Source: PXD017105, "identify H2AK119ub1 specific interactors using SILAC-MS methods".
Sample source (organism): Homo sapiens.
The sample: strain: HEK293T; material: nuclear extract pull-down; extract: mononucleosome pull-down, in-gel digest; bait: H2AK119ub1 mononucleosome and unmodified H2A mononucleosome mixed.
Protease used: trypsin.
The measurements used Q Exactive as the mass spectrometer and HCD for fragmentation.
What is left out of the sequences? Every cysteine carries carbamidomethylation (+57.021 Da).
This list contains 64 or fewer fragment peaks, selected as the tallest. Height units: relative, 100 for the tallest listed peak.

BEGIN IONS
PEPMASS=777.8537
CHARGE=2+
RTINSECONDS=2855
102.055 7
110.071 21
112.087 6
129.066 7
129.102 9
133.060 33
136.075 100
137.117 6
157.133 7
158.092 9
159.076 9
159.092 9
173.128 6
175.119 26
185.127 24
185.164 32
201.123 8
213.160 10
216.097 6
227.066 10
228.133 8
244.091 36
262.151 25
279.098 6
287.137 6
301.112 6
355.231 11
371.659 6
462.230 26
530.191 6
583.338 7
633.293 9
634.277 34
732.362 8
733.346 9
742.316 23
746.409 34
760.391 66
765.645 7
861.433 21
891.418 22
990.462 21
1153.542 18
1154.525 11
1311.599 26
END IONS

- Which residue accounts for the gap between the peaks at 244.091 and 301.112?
  That is a gap of 57.021, so it matches glycine (G) (residue mass 57.021).

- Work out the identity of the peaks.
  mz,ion
136.075,imm(Y)
244.091,b2
746.409,y6
1311.599,y11
185.127,y1
861.433,y7
990.462,y8
1153.542,y9
355.231,y3
227.066,b2-NH3
159.076,internal GT
102.055,imm(E)
583.338,y5
301.112,b3
216.097,a2
279.098,internal DY

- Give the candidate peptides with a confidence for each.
  DQGTYEDYVEGLR(+10) (high)

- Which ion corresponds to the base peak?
  Assignment for m/z 136.075: imm(Y), i.e. the immonium ion of tyrosine.